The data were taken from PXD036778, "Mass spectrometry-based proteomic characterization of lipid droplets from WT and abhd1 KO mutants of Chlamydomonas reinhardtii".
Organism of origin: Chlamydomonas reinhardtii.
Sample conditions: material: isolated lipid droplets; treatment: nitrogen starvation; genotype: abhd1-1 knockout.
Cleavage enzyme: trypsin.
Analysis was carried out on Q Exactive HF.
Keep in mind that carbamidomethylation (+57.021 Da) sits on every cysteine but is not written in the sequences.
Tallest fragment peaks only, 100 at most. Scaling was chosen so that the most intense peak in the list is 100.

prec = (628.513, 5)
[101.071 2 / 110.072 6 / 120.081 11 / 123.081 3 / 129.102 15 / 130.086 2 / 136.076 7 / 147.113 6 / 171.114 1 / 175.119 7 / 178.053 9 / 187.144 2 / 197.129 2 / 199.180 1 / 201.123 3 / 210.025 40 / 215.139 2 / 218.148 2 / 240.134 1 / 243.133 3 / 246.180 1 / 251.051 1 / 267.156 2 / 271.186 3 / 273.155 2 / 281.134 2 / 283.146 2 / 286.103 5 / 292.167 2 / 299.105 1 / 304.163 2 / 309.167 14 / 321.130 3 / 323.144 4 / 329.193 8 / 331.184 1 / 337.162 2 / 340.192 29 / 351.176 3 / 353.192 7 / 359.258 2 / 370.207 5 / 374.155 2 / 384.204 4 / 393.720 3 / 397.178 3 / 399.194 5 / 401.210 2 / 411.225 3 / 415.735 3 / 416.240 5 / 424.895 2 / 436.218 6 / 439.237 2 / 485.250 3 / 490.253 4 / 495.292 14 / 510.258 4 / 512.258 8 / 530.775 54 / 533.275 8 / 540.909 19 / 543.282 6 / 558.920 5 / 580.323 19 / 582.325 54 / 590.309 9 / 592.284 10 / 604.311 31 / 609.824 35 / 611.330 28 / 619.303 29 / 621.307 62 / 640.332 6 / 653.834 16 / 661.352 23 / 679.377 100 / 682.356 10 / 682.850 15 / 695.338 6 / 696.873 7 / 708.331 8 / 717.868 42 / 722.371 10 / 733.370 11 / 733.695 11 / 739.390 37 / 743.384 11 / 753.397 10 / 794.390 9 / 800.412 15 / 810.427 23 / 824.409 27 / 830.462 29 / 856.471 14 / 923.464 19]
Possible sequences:
#1 (ac)-AAPVKAEDVHFVGAAAQQHNNFDPSGKYK, probability 0.99
Modifications: acetylation on the N-terminus; Molecular formula: C140H208N40O43; Theoretical neutral mass: 3137.5319 Da; Explained intensity: 46%; Backbone bonds with an ion: 15 of 28; Organism: Chlamydomonas reinhardtii; Neutral mass: 3137.529 Da; Order not fixed by the main ion series: A1-D8, V9-H10, A16-Q18, H19-N20, G26-Y28
Labelled peaks:
* 101.071 = imm Q
* 110.072 = imm H
* 120.081 = imm F
* 129.102 = y1-H2O+
* 130.086 = y1-NH3+
* 136.076 = imm Y
* 147.113 = y1+
* 197.129 = internal PV
* 273.155 = internal SGK
* 292.167 = y2-H2O+
* 304.163 = internal FVG
* 331.184 = y6-H2O++
* 340.192 = y6++
* 370.207 = internal PSGK
* 384.204 = internal VHF
* 436.218 = y11+++
* 495.292 = y4+
* 530.775 = b10++
* 533.275 = internal PSGKY
* 582.325 = y5+
* 604.311 = b11++
* 640.332 = internal PVKAED
* 653.834 = b12++
* 679.377 = y6+
* 682.356 = b13++
* 695.338 = b20+++
* 717.868 = b14++
* 733.370 = b21+++
* 753.397 = b15++
* 794.390 = y7+
* 824.409 = b8+
* 923.464 = y8-H2O+